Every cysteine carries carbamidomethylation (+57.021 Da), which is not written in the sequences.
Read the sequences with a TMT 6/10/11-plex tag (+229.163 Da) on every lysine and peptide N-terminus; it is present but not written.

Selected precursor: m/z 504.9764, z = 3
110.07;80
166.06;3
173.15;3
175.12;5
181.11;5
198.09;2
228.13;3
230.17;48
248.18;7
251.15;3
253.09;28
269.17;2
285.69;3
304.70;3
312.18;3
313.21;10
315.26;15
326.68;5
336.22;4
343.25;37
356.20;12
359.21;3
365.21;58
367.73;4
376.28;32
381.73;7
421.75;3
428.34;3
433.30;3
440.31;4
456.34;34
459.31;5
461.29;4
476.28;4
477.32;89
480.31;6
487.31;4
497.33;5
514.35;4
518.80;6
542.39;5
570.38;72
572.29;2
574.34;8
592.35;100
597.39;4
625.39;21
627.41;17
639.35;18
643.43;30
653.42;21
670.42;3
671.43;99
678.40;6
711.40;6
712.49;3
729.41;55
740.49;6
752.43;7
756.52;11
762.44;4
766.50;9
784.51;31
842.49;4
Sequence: IINTIHDTK [99%]
Modifications: only the fixed ones; Formula: C62[13C]8H119N15[15N]2O19; Theoretical neutral mass: 1511.9077 Da; Intensity explained: 83%; Protein: Nuclear mitotic apparatus protein 1 (Numa1, E9Q7G0); Organism: Mus musculus
Fragment ions: [(592.35, "y3"), (671.43, "b4"), (477.32, "y2"), (110.07, "immonium H"), (570.38, "b3"), (365.21, "y4^2"), (729.41, "y4"), (230.17, "whole tag"), (343.25, "b1"), (456.34, "b2"), (376.28, "y1"), (784.51, "b5"), (643.43, "a4"), (253.09, "internal HD"), (653.42, "b4-H2O"), (315.26, "a1"), (356.20, "y4-H2O^2"), (756.52, "a5"), (766.50, "b5-H2O"), (574.34, "y3-H2O"), (518.80, "b7^2"), (711.40, "y4-H2O"), (542.39, "a3"), (459.31, "y2-H2O"), (461.29, "b6^2"), (842.49, "y5"), (251.15, "internal IH"), (421.75, "y5^2"), (428.34, "a2"), (228.13, "internal IN")]

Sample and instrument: Organisms in this study: Homo sapiens and Mus musculus. The sample: method: TMT isobaric labelling, high pH reversed-phase fractionation, nanoLC-MS/MS DDA; fraction: fraction 3. The peptides result from digestion with trypsin. Dissociation method: HCD.